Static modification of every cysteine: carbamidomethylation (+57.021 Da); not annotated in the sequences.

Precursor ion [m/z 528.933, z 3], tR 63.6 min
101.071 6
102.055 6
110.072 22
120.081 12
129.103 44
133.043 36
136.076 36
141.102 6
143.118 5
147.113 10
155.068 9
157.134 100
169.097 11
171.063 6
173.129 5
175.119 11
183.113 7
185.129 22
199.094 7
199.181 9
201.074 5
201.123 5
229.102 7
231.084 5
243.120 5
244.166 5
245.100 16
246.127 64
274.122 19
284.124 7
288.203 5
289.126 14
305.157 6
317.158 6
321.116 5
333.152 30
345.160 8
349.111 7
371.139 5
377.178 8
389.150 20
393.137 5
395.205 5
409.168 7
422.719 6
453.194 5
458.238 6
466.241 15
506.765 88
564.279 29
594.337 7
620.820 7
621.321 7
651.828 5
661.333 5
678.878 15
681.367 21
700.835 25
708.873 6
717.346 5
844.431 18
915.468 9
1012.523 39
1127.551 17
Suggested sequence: AICIDPAYSKAYGR
Match confidence: secure
Modifications: only the fixed ones; Molecular formula: C70H109N19O21S; Organism: Homo sapiens; Residues whose order the peaks leave open: A1-I2, Y12-G13
Assignments:
101.071 6 none
102.055 6 none
110.072 22 none
120.081 12 none
129.103 44 none
133.043 36 imm. C(cam)
136.076 36 imm. Y
141.102 6 internal PA-CO
143.118 5 none
147.113 10 none
155.068 9 none
157.134 100 a2
169.097 11 internal PA
171.063 6 none
173.129 5 none
175.119 11 y1
183.113 7 none
185.129 22 b2
199.094 7 none
199.181 9 none
201.074 5 none
201.123 5 none
229.102 7 none
231.084 5 none
243.120 5 none
244.166 5 none
245.100 16 none
246.127 64 internal IC-CO
274.122 19 internal IC
284.124 7 internal DPA
288.203 5 none
289.126 14 none
305.157 6 none
317.158 6 none
321.116 5 none
333.152 30 none
345.160 8 b3
349.111 7 none
371.139 5 none
377.178 8 none
389.150 20 internal CID
393.137 5 none
395.205 5 y3
409.168 7 none
422.719 6 y7++
453.194 5 none
458.238 6 none
466.241 15 y4
506.765 88 y9++
564.279 29 y10++
594.337 7 y5
620.820 7 y11++
621.321 7 y11++ isotope
651.828 5 none
661.333 5 none
678.878 15 none
681.367 21 y6
700.835 25 y12++
708.873 6 none
717.346 5 none
844.431 18 y7
915.468 9 y8
1012.523 39 y9
1127.551 17 y10

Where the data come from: The sample originates from Homo sapiens. The sample: strain: K562; material: cytoplasmic fraction; extract: total protein; method: nanoLC-MS/MS Q Exactive Plus, data-dependent. The proteins were cleaved with trypsin. The experiment used HCD for fragmentation.